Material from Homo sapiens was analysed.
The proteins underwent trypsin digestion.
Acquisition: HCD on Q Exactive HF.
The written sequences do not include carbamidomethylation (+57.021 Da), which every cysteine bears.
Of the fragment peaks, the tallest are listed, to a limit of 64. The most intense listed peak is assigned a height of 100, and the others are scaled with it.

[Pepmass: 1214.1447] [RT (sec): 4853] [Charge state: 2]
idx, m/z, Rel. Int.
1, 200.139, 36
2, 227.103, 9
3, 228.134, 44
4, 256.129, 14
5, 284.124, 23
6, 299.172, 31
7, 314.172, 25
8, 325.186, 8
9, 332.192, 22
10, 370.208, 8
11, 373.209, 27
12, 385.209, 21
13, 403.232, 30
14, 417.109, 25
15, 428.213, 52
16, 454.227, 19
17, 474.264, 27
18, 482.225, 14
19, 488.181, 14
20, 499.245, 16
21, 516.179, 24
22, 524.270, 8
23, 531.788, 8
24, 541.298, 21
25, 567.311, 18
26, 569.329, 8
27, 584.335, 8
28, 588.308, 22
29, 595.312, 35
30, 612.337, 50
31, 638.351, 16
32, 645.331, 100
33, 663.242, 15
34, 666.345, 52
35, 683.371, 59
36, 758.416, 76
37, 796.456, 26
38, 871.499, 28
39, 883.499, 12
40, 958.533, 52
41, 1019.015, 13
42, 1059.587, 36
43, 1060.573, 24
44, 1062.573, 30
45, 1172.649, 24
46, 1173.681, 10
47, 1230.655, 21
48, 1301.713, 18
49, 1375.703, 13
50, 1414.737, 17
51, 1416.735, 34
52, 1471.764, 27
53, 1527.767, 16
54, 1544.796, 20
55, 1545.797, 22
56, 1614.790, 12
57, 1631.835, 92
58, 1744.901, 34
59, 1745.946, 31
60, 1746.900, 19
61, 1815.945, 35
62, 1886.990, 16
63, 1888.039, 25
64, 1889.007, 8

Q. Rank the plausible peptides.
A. NIAELAALSQDELTSILGNAANAK, probability 99%

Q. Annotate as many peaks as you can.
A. 332.192 (y3 +NAK); 403.232 (y4 +A); 474.264 (y5 +A); 588.308 (y6 +N); 645.331 (y7 +G); 758.416 (y8 +L); 871.499 (y9 +I); 958.533 (y10 +S); 1059.587 (y11 +T); 1172.649 (y12 +L); 1301.713 (y13 +E); 1416.735 (y14 +D); 1544.796 (y15 +Q); 1631.835 (y16 +S); 1744.901 (y17 +L); 1815.945 (y18 +A); 1886.990 (y19 +A); 228.134 (b2 +NI); 299.172 (b3 +A); 428.213 (b4 +E); 541.298 (b5 +L); 612.337 (b6 +A); 683.371 (b7 +A); 796.456 (b8 +L); 883.499 (b9 +S); 1527.767 (y15-NH3); 1614.790 (y16-NH3); 524.270 (b5-NH3); 595.312 (b6-NH3); 666.345 (b7-NH3); 200.139 (a2); 314.172 (internal IAE); 385.209 (internal AELA); 1545.797 (y15 13C)

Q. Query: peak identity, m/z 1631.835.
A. Ion y16 is the peak at m/z 1631.835: the last 16 residues (SQDELTSILGNAANAK), charge 1+.